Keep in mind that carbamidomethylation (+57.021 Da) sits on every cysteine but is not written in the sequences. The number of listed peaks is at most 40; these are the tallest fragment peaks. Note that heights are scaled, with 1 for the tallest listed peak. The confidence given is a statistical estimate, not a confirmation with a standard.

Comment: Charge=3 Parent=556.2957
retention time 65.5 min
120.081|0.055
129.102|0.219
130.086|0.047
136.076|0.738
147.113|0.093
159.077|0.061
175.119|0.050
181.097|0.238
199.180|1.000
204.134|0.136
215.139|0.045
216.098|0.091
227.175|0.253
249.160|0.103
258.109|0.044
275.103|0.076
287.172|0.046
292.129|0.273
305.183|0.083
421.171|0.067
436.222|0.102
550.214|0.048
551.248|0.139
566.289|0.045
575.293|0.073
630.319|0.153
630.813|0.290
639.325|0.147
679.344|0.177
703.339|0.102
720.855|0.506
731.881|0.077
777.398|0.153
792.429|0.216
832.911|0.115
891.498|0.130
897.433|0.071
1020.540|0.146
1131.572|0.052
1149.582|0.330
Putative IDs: {"LLYQEEVLKDMTGK": "almost certain, 99%"}
Error: +0.3 ppm
Explained intensity: 85%
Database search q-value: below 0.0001
Neutral mass: 1665.865 Da
Residues whose order the peaks leave open: none
Assignments:
120.081|0.055 [unknown]
129.102|0.219 [y1-H2O]
130.086|0.047 [y1-NH3]
136.076|0.738 [immonium Y]
147.113|0.093 [y1]
159.077|0.061 [int. TG]
175.119|0.050 [unknown]
181.097|0.238 [unknown]
199.180|1.000 [a2]
204.134|0.136 [y2]
215.139|0.045 [unknown]
216.098|0.091 [unknown]
227.175|0.253 [b2]
249.160|0.103 [unknown]
258.109|0.044 [int. QE]
275.103|0.076 [unknown]
287.172|0.046 [y3-H2O]
292.129|0.273 [int. YQ]
305.183|0.083 [y3]
421.171|0.067 [int. YQE]
436.222|0.102 [y4]
550.214|0.048 [int. YQEE]
551.248|0.139 [y5]
566.289|0.045 [y10-H2O 2+]
575.293|0.073 [y10 2+]
630.319|0.153 [b5-NH3]
630.813|0.290 [y11-NH3 2+]
639.325|0.147 [y11 2+]
679.344|0.177 [y6]
703.339|0.102 [unknown]
720.855|0.506 [y12 2+]
731.881|0.077 [unknown]
777.398|0.153 [y13 2+]
792.429|0.216 [y7]
832.911|0.115 [unknown]
891.498|0.130 [y8]
897.433|0.071 [unknown]
1020.540|0.146 [y9]
1131.572|0.052 [y10-H2O]
1149.582|0.330 [y10]

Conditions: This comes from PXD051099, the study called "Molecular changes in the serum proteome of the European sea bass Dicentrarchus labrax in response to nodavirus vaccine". Sample species: Dicentrarchus labrax. Experimental condition: material: blood serum. enzyme=trypsin. Instrument: Orbitrap Exploris 480.